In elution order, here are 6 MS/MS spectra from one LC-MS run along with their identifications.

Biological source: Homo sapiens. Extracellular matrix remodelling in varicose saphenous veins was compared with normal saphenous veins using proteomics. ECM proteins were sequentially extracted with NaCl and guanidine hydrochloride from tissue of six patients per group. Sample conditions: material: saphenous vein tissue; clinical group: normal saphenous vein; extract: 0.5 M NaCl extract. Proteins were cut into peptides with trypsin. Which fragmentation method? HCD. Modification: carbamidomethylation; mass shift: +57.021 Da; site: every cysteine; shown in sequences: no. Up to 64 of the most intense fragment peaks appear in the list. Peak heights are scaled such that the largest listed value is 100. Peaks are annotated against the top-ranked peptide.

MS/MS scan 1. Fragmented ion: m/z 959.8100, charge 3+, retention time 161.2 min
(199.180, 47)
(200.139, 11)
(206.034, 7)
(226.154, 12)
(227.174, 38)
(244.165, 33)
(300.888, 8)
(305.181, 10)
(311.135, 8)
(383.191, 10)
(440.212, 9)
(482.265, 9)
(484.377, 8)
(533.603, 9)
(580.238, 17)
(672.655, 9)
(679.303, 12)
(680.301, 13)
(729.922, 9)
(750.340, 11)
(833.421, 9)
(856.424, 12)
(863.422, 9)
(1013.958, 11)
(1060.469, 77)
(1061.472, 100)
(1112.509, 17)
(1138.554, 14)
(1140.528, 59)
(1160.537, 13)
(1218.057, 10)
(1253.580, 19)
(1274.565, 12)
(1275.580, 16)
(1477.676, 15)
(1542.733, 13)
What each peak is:
- y3 +ASK, 305.181
- y5 +CD, 580.238
- y6 +V, 679.303
- y7 +A, 750.340
- y8 +L, 863.422
- y11 +GAF, 1138.554
- y12 +D, 1253.580
- y14 +SH, 1477.676
- y19++, 1013.958
- y22++ +GPV, 1140.528
Best candidate: (+43.01)-LLEAKGPVTDVAYSHDGAFLAVCDASK [85%]; or LLEAK(+43.01)GPVTDVAYSHDGAFLAVCDASK [5%]
Too few site-determining ions to place the modification firmly.
Formula: C126H197N33O42S
Theoretical neutral mass: 2876.4015 Da
Explained intensity: 25%
Cleavages seen: 10 of 26
From protein: WD repeat-containing protein 1 (WDR1, O75083)

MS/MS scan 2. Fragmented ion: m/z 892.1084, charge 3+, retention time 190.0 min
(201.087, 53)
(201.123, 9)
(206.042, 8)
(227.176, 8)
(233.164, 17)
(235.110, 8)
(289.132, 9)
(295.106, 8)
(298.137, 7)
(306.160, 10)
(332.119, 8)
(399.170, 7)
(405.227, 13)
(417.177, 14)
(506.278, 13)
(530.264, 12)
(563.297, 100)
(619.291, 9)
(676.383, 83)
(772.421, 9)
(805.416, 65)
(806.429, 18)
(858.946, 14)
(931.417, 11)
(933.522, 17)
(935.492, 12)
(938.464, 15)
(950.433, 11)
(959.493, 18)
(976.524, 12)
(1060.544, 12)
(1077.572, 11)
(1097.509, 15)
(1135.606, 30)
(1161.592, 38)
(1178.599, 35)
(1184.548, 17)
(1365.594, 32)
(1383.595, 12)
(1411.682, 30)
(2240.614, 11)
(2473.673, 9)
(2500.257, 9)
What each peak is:
- y2 +MR, 306.160
- y3 +V, 405.227
- y4 +T, 506.278
- y5 +G, 563.297
- y6 +L, 676.383
- y7 +E, 805.416
- y8 +K(+43.01), 976.524
- y9 +T, 1077.572
- b2 +EA, 201.087
- b8, 938.464
- b13, 1383.595
- y2-NH3, 289.132
- y8-NH3, 959.493
- y9-NH3, 1060.544
- y10-NH3, 1161.592
- b4-H2O, 417.177
- b5-H2O, 530.264
- b13-H2O, 1365.594
- int(SL), 201.123
Best candidate: EAFSLFDKDGDGTITTK(+43.01)ELGTVMR [99%]
Formula: C115H184N30O41S
Theoretical neutral mass: 2673.2956 Da
Explained intensity: 62%
Cleavages seen: 11 of 23

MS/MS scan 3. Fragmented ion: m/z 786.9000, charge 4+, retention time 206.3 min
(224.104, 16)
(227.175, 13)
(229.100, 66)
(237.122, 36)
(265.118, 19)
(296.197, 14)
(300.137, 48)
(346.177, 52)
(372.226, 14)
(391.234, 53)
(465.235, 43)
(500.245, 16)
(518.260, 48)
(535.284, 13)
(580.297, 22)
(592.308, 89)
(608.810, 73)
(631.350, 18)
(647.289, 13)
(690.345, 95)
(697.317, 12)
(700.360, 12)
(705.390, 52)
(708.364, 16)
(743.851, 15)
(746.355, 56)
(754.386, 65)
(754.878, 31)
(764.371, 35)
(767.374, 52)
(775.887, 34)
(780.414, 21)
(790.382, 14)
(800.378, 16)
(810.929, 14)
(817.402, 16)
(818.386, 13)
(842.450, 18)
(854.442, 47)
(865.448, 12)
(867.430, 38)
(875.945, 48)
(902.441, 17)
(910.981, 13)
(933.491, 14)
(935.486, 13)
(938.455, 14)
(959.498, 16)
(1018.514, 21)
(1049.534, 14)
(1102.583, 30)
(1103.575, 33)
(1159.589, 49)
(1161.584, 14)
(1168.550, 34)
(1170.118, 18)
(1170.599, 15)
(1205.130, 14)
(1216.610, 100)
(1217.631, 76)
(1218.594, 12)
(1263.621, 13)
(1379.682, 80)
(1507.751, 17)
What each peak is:
- y3 +PFK, 391.234
- y5 +GS, 535.284
- y6 +G, 592.308
- y7 +I, 705.390
- y8 +H, 842.450
- y10 +PY, 1102.583
- y11 +G, 1159.589
- y11++, 580.297
- y12 +G, 1216.610
- y12++, 608.810
- y13 +Y, 1379.682
- y13++, 690.345
- y14 +K, 1507.751
- y14++, 754.386
- y15++ +I, 810.929
- y16++ +S, 854.442
- y17++ +I, 910.981
- y23++, 1205.130
- y5-NH3, 518.260
- int(LI), 227.175
- int(PM), 229.100
- int(TY-CO), 237.122
- int(TY), 265.118
- int(PMA), 300.137
Best candidate: (+43.01)-VTYTPMAPGSYLISIKYGGPYHIGGSPFK [90%]; or VTYTPMAPGSYLISIK(+43.01)YGGPYHIGGSPFK [10%]
Too few site-determining ions to place the modification firmly.
Formula: C148H218N34O40S
Theoretical neutral mass: 3143.5790 Da
Explained intensity: 53%
Cleavages seen: 14 of 28
From protein: Filamin-A (FLNA, P21333)

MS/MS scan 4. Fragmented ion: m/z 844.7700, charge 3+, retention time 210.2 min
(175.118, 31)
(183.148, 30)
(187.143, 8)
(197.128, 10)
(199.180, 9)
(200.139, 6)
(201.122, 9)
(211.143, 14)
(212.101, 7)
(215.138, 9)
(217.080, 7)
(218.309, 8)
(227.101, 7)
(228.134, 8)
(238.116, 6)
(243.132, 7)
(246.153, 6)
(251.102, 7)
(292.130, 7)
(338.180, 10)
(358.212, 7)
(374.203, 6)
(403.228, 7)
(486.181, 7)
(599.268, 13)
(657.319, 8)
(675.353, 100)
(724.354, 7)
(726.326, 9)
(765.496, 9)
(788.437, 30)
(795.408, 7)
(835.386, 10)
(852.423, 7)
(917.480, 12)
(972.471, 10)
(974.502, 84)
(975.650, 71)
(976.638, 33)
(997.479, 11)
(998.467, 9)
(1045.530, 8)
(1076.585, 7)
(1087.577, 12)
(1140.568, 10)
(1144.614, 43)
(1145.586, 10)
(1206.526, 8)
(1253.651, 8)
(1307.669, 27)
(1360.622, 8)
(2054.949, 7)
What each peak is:
- y1 +R, 175.118
- y2 +A, 246.153
- y6, 675.353
- y6++, 338.180
- y7 +L, 788.437
- y8 +E, 917.480
- y9 +G, 974.502
- y10 +L, 1087.577
- y11 +G, 1144.614
- y12 +Y, 1307.669
- b7, 852.423
- b8-H2O, 997.479
- b8-NH3, 998.467
- int(PL-CO), 183.148
- int(PL), 211.143
- int(EL-CO), 215.138
- int(GLG), 228.134
- int(EL), 243.132
- int(PYL), 374.203
Best candidate: (+43.01)-YGKSPYLYPLYGLGELPQGFAR [90%]
Formula: C121H174N28O32
Theoretical neutral mass: 2531.2849 Da
Explained intensity: 56%
Cleavages seen: 10 of 21

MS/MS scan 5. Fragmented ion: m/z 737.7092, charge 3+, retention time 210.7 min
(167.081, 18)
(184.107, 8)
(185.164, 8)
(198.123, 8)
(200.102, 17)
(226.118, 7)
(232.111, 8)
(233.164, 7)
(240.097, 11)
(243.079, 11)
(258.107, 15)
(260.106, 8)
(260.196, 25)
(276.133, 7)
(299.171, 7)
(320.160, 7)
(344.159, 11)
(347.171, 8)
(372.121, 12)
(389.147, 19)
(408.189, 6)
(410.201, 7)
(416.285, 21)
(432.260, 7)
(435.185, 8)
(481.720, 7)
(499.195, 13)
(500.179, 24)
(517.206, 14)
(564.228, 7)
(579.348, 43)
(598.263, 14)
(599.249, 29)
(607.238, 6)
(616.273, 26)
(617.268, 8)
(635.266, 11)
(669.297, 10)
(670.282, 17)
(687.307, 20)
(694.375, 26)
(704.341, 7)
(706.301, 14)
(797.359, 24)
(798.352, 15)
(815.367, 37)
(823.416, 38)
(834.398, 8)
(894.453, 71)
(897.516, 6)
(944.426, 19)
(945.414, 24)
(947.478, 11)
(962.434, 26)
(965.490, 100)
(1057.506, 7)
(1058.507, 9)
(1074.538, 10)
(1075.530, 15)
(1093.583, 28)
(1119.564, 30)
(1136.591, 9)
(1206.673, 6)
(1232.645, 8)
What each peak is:
- y2 +IK, 260.196
- y4 +GV, 416.285
- y5 +Y, 579.348
- y6 +D, 694.375
- y7 +E, 823.416
- y8 +A, 894.453
- y9 +A, 965.490
- y10 +K(+43.01), 1136.591
- b2 +QM, 260.106
- b3 +E, 389.147
- b4 +Q, 517.206
- b5 +V, 616.273
- b6 +A, 687.307
- b7 +Q, 815.367
- b8 +F, 962.434
- b9 +L, 1075.530
- y9-H2O, 947.478
- y10-NH3, 1119.564
- y11-NH3, 1232.645
- b2-NH3, 243.079
- b3-NH3, 372.121
- b4-H2O, 499.195
- b4-NH3, 500.179
- b5-H2O, 598.263
- b5-NH3, 599.249
- b6-H2O, 669.297
- b6-NH3, 670.282
- b7-H2O, 797.359
- b8-H2O, 944.426
- b8-NH3, 945.414
- b9-H2O, 1057.506
- a2, 232.111
- int(AQ), 200.102
- int(EQ-H2O), 240.097
- int(EQ), 258.107
- int(QF), 276.133
- int(QVA), 299.171
- int(YGV), 320.160
- int(AQF), 347.171
- int(FLK(+43.01)), 432.260
- int(DYGV), 435.185
- b9-H2O isotope, 1058.507
Best candidate: QMEQVAQFLK(+43.01)AAEDYGVIK [99%]
Formula: C98H155N25O31S
Theoretical neutral mass: 2210.1042 Da
Explained intensity: 80%
Cleavages seen: 15 of 18
From protein: Transgelin (TAGLN, Q01995)

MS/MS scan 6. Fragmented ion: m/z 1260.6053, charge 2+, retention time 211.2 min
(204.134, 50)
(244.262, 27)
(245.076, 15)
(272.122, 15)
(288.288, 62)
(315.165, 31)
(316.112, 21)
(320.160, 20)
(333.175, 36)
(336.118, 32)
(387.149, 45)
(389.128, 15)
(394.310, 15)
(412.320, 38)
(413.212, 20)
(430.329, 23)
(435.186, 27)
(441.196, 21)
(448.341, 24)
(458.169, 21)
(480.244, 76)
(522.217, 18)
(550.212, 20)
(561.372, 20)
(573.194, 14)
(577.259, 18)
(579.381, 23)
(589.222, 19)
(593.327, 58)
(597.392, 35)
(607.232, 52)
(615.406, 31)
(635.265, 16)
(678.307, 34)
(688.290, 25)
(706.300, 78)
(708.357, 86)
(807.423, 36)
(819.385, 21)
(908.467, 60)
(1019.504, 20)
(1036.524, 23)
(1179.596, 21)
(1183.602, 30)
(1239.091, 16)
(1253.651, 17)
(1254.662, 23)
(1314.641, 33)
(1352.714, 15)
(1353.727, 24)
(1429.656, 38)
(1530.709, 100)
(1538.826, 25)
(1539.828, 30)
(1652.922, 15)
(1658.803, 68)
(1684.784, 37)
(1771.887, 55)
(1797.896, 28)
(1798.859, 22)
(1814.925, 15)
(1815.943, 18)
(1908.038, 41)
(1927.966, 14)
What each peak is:
- y2 +GK, 204.134
- y3 +E, 333.175
- y4 +F, 480.244
- y5 +L, 593.327
- y6 +D, 708.357
- y7 +V, 807.423
- y8 +T, 908.467
- y9 +Q, 1036.524
- y10 +F, 1183.602
- y11 +M, 1314.641
- y12 +D, 1429.656
- y13 +T, 1530.709
- b3 +AAE, 272.122
- b4 +D, 387.149
- b5 +Y, 550.212
- b6 +G, 607.232
- b7 +V, 706.300
- b8 +I, 819.385
- y3-H2O, 315.165
- y9-NH3, 1019.504
- y14-NH3, 1684.784
- b6-H2O, 589.222
- b7-H2O, 688.290
- a5, 522.217
- a7, 678.307
- int(ED), 245.076
- int(AED), 316.112
- int(YGV), 320.160
- int(DYG), 336.118
- int(DYGV), 435.186
Best candidate: AAEDYGVIK(+43.01)TDMFQTVDLFEGK [99%]
Formula: C112H170N26O38S
Theoretical neutral mass: 2519.1890 Da
Explained intensity: 57%
Cleavages seen: 18 of 21
From protein: Transgelin (TAGLN, Q01995)